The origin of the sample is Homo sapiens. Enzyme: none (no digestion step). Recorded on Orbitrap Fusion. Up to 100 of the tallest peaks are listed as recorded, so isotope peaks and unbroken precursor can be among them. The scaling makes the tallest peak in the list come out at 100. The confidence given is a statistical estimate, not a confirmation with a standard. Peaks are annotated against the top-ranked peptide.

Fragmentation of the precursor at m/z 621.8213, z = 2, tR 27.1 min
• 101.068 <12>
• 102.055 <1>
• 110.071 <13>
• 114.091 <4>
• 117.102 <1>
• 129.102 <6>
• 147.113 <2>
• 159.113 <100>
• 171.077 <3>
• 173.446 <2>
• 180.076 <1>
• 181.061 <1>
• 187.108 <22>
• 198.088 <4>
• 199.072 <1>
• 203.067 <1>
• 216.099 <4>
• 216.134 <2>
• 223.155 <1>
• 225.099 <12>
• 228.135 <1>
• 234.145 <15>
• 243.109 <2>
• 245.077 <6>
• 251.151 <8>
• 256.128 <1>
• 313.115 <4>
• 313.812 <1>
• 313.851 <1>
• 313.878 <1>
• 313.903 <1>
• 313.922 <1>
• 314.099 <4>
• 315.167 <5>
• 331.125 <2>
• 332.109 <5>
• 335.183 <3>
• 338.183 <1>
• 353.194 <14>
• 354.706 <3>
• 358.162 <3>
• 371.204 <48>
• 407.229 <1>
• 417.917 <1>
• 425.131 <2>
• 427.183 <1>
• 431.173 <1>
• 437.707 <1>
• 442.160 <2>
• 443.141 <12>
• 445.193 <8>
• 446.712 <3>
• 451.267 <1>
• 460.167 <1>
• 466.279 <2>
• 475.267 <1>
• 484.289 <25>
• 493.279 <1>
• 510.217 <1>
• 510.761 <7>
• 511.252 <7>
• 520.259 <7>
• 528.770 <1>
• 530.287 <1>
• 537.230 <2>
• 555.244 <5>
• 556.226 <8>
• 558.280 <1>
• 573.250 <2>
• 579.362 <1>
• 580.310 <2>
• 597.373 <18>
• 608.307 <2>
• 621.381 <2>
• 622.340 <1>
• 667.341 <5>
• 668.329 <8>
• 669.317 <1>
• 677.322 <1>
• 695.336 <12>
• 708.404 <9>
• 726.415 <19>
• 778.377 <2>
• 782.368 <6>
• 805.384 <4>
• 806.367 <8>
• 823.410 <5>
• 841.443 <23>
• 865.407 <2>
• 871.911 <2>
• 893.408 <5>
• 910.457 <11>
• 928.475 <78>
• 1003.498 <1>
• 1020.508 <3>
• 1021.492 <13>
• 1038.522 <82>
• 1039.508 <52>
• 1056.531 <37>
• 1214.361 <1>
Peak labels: 147.113 is y1; 234.145 is y2; 371.204 is y3; 484.289 is y4; 597.373 is y5; 726.415 is y6; 841.443 is y7; 928.475 is y8; 1056.531 is y9; 528.770 is y9^2; 187.108 is b2; 315.167 is b3; 129.102 is y1-H2O; 216.134 is y2-H2O; 353.194 is y3-H2O; 466.279 is y4-H2O; 579.362 is y5-H2O; 708.404 is y6-H2O; 354.706 is y6-H2O^2; 910.457 is y8-H2O; 1038.522 is y9-H2O; 1039.508 is y9-NH3; 520.259 is y9-NH3^2; 159.113 is a2; 198.088 is int QS-H2O; 203.067 is int SD; 216.099 is int QS; 223.155 is int LH-CO; 225.099 is int HS; 228.135 is int VQ; 245.077 is int DE; 251.151 is int LH; 313.115 is int QSD-H2O; 314.099 is int SDE-H2O; 331.125 is int QSD; 332.109 is int SDE; 338.183 is int LHS; 358.162 is int DEL; 445.193 is int SDEL; 451.267 is int LLHS; 460.167 is int QSDE; 493.279 is int ELLH; 102.055 is imm. E; 110.071 is imm. H
Putative peptide: SVQSDELLHSK - very high, 99%
Modified residues: none
Molecular formula: C52H87N15O20
Calculated mass: 1241.6252 Da
Explained intensity: 78%
Backbone bonds with an ion: 9 of 10
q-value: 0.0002
Neutral mass: 1241.628 Da